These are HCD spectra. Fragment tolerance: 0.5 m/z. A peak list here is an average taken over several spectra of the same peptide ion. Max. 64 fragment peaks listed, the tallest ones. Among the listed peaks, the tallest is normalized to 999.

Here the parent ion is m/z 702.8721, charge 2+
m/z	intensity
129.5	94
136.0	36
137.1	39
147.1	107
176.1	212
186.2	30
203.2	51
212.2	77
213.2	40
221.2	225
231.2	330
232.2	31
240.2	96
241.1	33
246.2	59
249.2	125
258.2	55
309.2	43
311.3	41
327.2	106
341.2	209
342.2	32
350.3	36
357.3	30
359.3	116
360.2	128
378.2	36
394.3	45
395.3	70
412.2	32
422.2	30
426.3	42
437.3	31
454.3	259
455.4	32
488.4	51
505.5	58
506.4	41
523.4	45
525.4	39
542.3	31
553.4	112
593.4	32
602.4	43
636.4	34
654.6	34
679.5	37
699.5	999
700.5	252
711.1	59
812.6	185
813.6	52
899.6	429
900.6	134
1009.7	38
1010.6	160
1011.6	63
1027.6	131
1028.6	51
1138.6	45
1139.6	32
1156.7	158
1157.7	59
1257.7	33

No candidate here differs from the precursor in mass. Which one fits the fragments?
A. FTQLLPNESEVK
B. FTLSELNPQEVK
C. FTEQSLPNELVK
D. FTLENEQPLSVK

Selected: C, FTEQSLPNELVK. b and y ions matched to peaks: 7 for A, 6 for B, 16 for C and 5 for D.

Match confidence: 99%
Fragment ions: y6 (699.5) | y8 (899.6) | b2-H2O (231.2) | y6+i (700.5) | a2 (221.2) | y3-H2O or y6-H2O²⁺ (341.2) | y7 (812.6) | y9-NH3 (1010.6) | y10 (1156.7) | y8+i (900.6) | y9 (1027.6) | b3-H2O (360.2) | b2 (249.2) | y3 (359.3) | y1 (147.1) | y9-NH3+i (1011.6) | y10+i (1157.7) | y2 (246.2) | y7+i (813.6) | y4 (488.4) | y10-H2O (1138.6) | y5 (602.4) | y9-H2O (1009.7) | b3 (378.2) | y11 (1257.7) | b5 (593.4)